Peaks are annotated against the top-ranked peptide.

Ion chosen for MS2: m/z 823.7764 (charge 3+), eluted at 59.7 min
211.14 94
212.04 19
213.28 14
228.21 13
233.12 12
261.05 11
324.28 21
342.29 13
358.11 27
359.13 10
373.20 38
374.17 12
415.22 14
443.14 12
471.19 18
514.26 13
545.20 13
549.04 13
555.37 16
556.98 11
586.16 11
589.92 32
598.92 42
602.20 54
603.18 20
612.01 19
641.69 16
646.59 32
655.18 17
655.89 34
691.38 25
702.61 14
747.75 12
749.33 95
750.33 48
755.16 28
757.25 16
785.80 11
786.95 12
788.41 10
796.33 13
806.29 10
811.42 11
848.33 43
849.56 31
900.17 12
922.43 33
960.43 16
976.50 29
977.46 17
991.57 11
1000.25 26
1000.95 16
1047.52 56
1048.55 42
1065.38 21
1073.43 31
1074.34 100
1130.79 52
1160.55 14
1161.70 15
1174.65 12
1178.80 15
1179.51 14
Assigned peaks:
749.33,y7
211.14,b2
1047.52,y10
602.20,y6
750.33,y7 M+1
848.33,y8
1048.55,y10 M+1
373.20,y3
922.43,y17++
1073.43,y20++
976.50,y9
1000.25,y19++
324.28,b3
603.18,y6 M+1
612.01,b11++
471.19,b4 or y4-NH3
655.18,b12++
977.46,y9 M+1
1178.80,y22++
1160.55,y11
545.20,y5
374.17,y3 M+1
811.42,b15++
Sequence: IPIFGVC[Carbamidomethyl]LGHQSIAQVFGGDVVR
Match probability: 99%
Could also be: none found
Molecular formula: C112H177N31O30S; Calculated mass: 2468.2998 Da; Share of listed intensity explained: 48%; Cleavages seen: 14 of 22; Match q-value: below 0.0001; Organism: Bacillus subtilis; Observed mass: 2468.307 Da; Residues whose order the peaks leave open: G5-V6, C7-Q11, G19-D20, V21-R23

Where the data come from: Source organism: Bacillus subtilis subsp. subtilis NCIB 3610 = ATCC 6051 = DSM 10. The digestion used trypsin. Fragmentation mode: HCD. The fragment scans are low resolution (about ±0.5 m/z).